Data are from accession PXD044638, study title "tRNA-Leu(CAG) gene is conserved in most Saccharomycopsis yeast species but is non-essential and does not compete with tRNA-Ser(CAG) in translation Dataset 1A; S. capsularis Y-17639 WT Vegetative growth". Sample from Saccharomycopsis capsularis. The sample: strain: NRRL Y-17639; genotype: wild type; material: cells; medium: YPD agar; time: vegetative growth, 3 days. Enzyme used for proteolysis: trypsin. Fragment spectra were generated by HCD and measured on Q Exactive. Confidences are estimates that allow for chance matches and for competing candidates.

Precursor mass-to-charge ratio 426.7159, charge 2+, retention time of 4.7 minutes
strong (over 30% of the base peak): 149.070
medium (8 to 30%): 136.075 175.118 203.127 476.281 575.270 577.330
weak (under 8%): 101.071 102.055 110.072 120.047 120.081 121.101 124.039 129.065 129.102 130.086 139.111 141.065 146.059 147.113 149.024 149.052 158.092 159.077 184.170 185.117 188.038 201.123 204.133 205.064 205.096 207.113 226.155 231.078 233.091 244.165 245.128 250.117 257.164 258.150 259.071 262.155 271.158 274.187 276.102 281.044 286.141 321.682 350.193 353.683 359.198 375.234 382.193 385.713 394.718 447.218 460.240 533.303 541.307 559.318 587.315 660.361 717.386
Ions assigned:
175.118  y1 +R
274.187  y2 +V
375.234  y3 +T
476.281  y4 +T
577.330  y5 +T
129.065  b2 +AG
276.102  b3 +M[Oxidation]
158.092  y1-17
559.318  y5-18
660.361  y6-64
353.683  y6-18(2+)
717.386  y7-64
382.193  y7-18(2+)
101.071  a2
394.718  parent-64(2+)
Best hit: AGM[Oxidation]TTTVR
Confidence: almost certain
Theoretical neutral mass: 851.4171 Da
Precursor mass error: +0.2 ppm
Explained intensity: 22%
Cleavages seen: 6 of 7
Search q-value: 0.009
Measured neutral mass: 851.417 Da